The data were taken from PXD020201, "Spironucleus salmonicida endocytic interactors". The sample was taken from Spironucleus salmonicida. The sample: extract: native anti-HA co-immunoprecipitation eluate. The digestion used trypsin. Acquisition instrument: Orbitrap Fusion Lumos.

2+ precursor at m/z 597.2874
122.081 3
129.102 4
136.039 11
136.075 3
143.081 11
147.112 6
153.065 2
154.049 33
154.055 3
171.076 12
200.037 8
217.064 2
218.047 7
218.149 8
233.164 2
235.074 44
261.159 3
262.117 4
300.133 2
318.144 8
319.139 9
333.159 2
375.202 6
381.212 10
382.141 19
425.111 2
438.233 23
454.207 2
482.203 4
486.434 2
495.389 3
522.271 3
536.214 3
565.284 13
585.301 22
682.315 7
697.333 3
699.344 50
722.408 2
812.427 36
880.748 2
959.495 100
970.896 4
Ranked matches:
#1 SM[+15.9949]FINFGYAK (very high)
Modified residues: oxidation on M2; Molecular formula: C56H80N12O15S; Monoisotopic mass: 1192.5587 Da; Error: +1.3 ppm; Bond coverage: 8 of 9; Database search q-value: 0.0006; Organism: Spironucleus salmonicida; Residues the ladder does not order: S1-M2
Peak assignments:
147.112: y1
218.149: y2
381.212: y3
438.233: y4
585.301: y5
699.344: y6
812.427: y7
959.495: y8
235.074: b2
382.141: b3
129.102: y1-H2O
682.315: y6-NH3
171.076: b2-CH4SO
217.064: b2-H2O
318.144: b3-CH4SO
565.284: p-CH4SO²⁺
233.164: FI-CO internal
261.159: FI internal
262.117: NF internal
319.139: NFG internal
375.202: FIN internal
482.203: NFGY internal
522.271: FINF internal
136.075: imm Y